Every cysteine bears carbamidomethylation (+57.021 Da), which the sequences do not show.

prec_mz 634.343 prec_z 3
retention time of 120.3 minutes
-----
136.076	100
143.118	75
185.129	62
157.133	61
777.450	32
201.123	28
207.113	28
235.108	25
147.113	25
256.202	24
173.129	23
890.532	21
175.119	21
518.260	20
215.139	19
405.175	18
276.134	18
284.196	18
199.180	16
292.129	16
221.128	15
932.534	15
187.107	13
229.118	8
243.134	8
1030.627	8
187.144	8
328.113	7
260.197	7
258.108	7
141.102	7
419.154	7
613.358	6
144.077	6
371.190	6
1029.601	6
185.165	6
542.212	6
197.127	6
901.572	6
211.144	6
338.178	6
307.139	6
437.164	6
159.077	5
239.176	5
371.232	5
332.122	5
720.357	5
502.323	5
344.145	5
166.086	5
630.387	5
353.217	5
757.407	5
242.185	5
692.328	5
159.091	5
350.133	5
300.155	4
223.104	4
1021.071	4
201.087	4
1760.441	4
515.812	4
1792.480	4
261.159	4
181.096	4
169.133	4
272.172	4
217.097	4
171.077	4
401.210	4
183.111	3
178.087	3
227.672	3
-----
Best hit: ALVSFSDYQIFQELIK
Certainty: very high
PTMs: none; Monoisotopic mass: 1899.9982 Da; Matched intensity: 61%; Protein match: DNA-directed RNA polymerase I subunit RPA2 (POLR1B, Q9H9Y6); Protein positions: 255-270; Species: Homo sapiens; Measured neutral mass: 1900.007 Da; Order not shown by the fragments: A1-L2, F5-D7, Y8-Q9
Peak labels:
147.113,y1
260.197,y2
187.144,y3++
502.323,y4
630.387,y5
777.450,y6
890.532,y7
185.129,b2
284.196,b3
371.232,b4
720.357,b7
242.185,y2-H2O
613.358,y5-NH3
353.217,b4-H2O
157.133,a2
256.202,a3
187.107,int. VS
207.113,int. SF-CO
215.139,int. EL-CO
217.097,int. SF-H2O
235.108,int. SF
243.134,int. EL
258.108,int. QE
261.159,int. IF
276.134,int. FQ
292.129,int. YQ
332.122,int. FSD-H2O
350.133,int. FSD
371.190,int. QEL
405.175,int. FQE
437.164,int. SFSD
518.260,int. IFQE
136.076,imm. Y

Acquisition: Origin (species): Homo sapiens. Sample details: strain: VM-CUB-1; material: cultured cells; genotype: empty vector control; health: urothelial carcinoma; medium: DMEM GlutaMAX with 10% fetal calf serum. Proteins were cut into peptides with trypsin. Instrument: Q Exactive, HCD.